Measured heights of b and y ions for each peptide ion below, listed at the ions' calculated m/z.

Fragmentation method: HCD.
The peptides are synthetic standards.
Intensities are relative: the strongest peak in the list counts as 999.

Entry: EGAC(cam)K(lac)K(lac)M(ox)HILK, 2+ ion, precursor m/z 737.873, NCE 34
147.113 154 (y1), 187.071 92 (b2), 258.108 999 (b3), 260.197 62 (y2), 373.281 56 (y3), 1057.607 62 (y7),
1345.697 54 (y10)

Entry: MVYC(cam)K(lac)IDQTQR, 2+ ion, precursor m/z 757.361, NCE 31
175.119 403 (y1), 231.116 740 (b2), 303.178 164 (y2), 324.159 2 (y5(2+)), 377.667 79 (b5(2+)), 394.180 120 (b3),
404.225 233 (y3), 480.759 20 (y7(2+)), 491.722 66 (b7(2+)), 532.284 546 (y4), 647.311 999 (y5), 691.840 26 (y10(2+)),
754.326 10 (b5), 760.395 956 (y6), 960.511 757 (y7), 1110.496 7 (b8), 1283.605 2 (y9)

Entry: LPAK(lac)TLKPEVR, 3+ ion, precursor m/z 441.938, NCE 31
175.119 314 (y1), 211.144 44 (b2), 250.645 191 (y4(2+)), 274.187 309 (y2), 292.176 32 (b5(2+)), 314.692 29 (y5(2+)),
403.230 73 (y3), 421.758 43 (y7(2+)), 482.297 11 (b4), 500.283 624 (y4), 521.816 145 (y8(2+)), 525.813 7 (b9(2+)),
557.335 526 (y9(2+)), 575.348 7 (b10(2+)), 583.345 126 (b5), 605.861 999 (y10(2+)), 628.378 106 (y5), 741.462 66 (y6),
842.509 152 (y7), 1042.625 33 (y8), 1113.663 27 (y9)

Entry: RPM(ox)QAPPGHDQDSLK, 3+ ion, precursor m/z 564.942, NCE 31
147.113 493 (y1), 201.102 9 (b3(2+)), 254.161 70 (b2), 260.197 109 (y2), 265.131 170 (b4(2+)), 300.650 276 (b5(2+)),
347.229 271 (y3), 421.704 137 (y7(2+)), 450.215 118 (y8(2+)), 494.743 38 (b9(2+)), 498.741 121 (y9(2+)), 529.255 462 (b4),
547.267 999 (y10(2+)), 552.256 68 (b10(2+)), 582.786 32 (y11(2+)), 590.314 40 (y5), 600.292 580 (b5), 616.285 8 (b11(2+)),
673.799 43 (b12(2+)), 697.345 52 (b6), 705.341 134 (y6), 717.315 50 (b13(2+)), 720.333 12 (y13(2+)), 773.857 135 (b14(2+)),
851.419 199 (b8), 899.422 157 (y8), 996.474 239 (y9), 1093.527 38 (y10)

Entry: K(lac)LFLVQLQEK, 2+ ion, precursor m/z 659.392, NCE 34
147.113 107 (y1), 276.155 68 (y2), 314.207 375 (b2), 404.214 158 (y3), 461.276 442 (b3), 517.298 276 (y4),
574.360 41 (b4), 645.357 216 (y5), 673.428 19 (b5), 744.425 429 (y6), 801.487 15 (b6), 857.509 370 (y7),
1004.578 999 (y8), 1117.662 190 (y9)

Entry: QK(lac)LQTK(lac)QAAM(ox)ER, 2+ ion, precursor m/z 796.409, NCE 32
175.119 442 (y1), 304.162 245 (y2), 329.182 999 (b2), 436.248 13 (b6(2+)), 442.266 573 (b3), 451.197 235 (y3),
461.227 10 (y7(2+)), 511.750 38 (y8(2+)), 522.234 429 (y4), 570.325 118 (b4), 575.780 121 (y9(2+)), 593.271 746 (y5),
671.372 9 (b5), 721.330 758 (y6), 871.488 15 (b6), 921.446 488 (y7), 1022.494 506 (y8), 1141.621 60 (b9),
1150.552 487 (y9), 1263.636 550 (y10)

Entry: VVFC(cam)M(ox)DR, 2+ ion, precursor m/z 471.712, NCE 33
175.119 904 (y1), 199.144 999 (b2), 290.146 196 (y2), 437.181 467 (y3)

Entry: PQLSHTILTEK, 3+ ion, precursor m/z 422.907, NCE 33
147.113 999 (y1), 226.119 322 (b2), 276.155 211 (y2), 282.150 229 (b5(2+)), 332.674 305 (b6(2+)), 339.203 106 (b3),
377.203 351 (y3), 389.216 158 (b7(2+)), 421.243 85 (y7(2+)), 426.235 140 (b4), 464.759 53 (y8(2+)), 490.287 237 (y4),
563.294 132 (b5), 603.371 159 (y5), 664.341 85 (b6), 704.419 218 (y6), 928.510 94 (y8)

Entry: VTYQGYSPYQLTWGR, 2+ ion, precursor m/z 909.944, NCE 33
175.119 512 (y1), 201.123 284 (b2), 232.140 144 (y2), 418.220 225 (y3), 519.267 195 (y4), 632.352 196 (y5),
760.410 259 (y6), 923.473 183 (y7), 1020.526 999 (y8), 1107.558 842 (y9), 1270.621 284 (y10), 1327.643 996 (y11),
1455.702 144 (y12), 1618.765 107 (y13)

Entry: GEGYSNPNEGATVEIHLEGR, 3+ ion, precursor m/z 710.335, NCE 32
175.119 118 (y1), 181.095 9 (y3(2+)), 187.071 286 (b2), 232.140 158 (y2), 244.093 316 (b3), 306.167 76 (y5(2+)),
361.183 113 (y3), 362.709 76 (y6(2+)), 407.156 63 (b4), 427.230 20 (y7(2+)), 474.267 224 (y4), 476.764 51 (y8(2+)),
527.288 80 (y9(2+)), 562.807 9 (y10(2+)), 591.317 151 (y11(2+)), 611.326 410 (y5), 655.839 34 (y12(2+)), 712.860 118 (y13(2+)),
724.410 164 (y6), 761.386 999 (y14(2+)), 818.408 26 (y15(2+)), 819.327 3 (b8), 828.368 12 (b16(2+)), 853.453 394 (y7),
861.924 53 (y16(2+)), 948.369 3 (b9), 952.521 207 (y8), 971.966 8 (y18(2+)), 1036.488 69 (y19(2+)), 1053.569 233 (y9),
1124.606 38 (y10), 1181.627 195 (y11), 1310.670 118 (y12), 1424.713 50 (y13), 1521.766 14 (y14)

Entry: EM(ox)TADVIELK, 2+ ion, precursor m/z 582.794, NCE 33
147.113 415 (y1), 260.197 698 (y2), 277.085 205 (b2), 378.133 35 (b3), 389.239 459 (y3), 444.755 11 (y8(2+)),
502.324 531 (y4), 518.273 38 (y9(2+)), 564.197 14 (b5), 601.392 430 (y5), 663.265 14 (b6), 716.419 838 (y6),
787.456 673 (y7), 888.504 999 (y8)

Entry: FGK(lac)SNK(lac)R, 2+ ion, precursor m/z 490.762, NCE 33
175.119 152 (y1), 205.097 87 (b2), 375.235 57 (y2), 388.717 131 (y5(2+)), 405.213 192 (b3), 417.227 35 (y6(2+)),
489.278 187 (y3), 492.245 12 (b4), 576.310 999 (y4), 606.288 6 (b5), 776.426 346 (y5), 833.448 831 (y6)